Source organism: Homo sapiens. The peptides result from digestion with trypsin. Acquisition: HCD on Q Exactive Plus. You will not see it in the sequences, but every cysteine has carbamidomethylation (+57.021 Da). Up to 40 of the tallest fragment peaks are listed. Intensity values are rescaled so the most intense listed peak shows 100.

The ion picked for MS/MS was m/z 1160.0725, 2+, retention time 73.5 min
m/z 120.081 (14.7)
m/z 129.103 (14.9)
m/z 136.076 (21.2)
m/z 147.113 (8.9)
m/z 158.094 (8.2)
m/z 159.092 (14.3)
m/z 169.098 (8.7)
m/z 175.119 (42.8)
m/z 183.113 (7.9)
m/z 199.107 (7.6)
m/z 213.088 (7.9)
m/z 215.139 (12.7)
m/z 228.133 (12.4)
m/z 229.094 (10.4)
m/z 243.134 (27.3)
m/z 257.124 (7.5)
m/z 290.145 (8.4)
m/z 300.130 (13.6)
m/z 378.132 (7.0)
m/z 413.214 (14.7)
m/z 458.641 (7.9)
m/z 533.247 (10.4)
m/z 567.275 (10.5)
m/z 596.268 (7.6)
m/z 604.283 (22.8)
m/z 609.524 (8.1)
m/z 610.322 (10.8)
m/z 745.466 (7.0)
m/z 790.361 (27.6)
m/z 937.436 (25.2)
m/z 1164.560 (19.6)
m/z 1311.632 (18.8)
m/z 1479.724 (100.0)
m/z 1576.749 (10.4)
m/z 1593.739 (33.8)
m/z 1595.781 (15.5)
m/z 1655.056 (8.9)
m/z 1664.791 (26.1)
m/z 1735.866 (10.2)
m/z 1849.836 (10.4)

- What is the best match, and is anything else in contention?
  1. LELNNAANPAFNLFWAGWDR, probability 0.99

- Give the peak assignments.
    120.081 imm F
  158.094 y1-17
  159.092 imm W
  169.098 PA internal
  175.119 y1
  215.139 a2
  228.133 LN internal
  229.094 NN internal
  243.134 b2
  257.124 NAA internal
  290.145 y2
  300.130 NNA internal
  413.214 LNNA internal
  533.247 y4
  567.275 b5-17
  604.283 y5
  790.361 y6
  937.436 y7
  1164.560 y9
  1311.632 y10
  1479.724 y12
  1576.749 y13-17
  1593.739 y13
  1664.791 y14
  1735.866 y15

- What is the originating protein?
  Protease 1 (P15636, Achromobacter lyticus), residues 322 to 341.

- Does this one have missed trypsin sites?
  Missed sites: 0.

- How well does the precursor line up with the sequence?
  The expected m/z is 1160.0689, making the error +3.1 ppm.

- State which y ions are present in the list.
  y1, y2, y4, y5, y6, y7, y9, y10, y12, y13, y14 and y15.